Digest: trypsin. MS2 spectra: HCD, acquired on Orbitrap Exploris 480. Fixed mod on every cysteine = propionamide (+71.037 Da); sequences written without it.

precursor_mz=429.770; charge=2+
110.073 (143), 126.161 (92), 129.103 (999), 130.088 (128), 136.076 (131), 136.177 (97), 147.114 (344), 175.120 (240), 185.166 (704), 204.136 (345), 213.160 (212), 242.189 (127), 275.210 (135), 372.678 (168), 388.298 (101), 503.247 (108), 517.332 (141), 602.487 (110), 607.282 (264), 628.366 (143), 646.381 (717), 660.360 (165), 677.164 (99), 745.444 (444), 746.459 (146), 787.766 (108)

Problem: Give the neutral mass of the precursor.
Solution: 857.525 Da. Working: subtract the proton mass 1.00728 from the m/z, then multiply by 2.

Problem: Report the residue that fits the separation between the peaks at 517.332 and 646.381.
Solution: The step is 129.049; glutamate (E) has residue mass 129.043 and matches it.

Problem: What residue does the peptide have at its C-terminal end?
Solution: K, that is, lysine.

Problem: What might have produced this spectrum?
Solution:
1. LVEELKK (0.95)

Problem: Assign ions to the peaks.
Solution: {"147.114": "y1+ +K", "275.210": "y2+ +K", "388.298": "y3+ +L", "517.332": "y4+ +E", "646.381": "y5+ +E", "745.444": "y6+ +V", "213.160": "b2+ +LV", "129.103": "y1-H2O+", "130.088": "y1-NH3+", "628.366": "y5-H2O+", "185.166": "a2+", "242.189": "internal LK"}

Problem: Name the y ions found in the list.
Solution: y1, y2, y3, y4, y5 and y6.

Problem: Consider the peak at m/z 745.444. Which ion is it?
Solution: The peak at m/z 745.444 belongs to y6+, i.e. the last 6 residues (VEELKK), charge 1+.

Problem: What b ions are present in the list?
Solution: b2.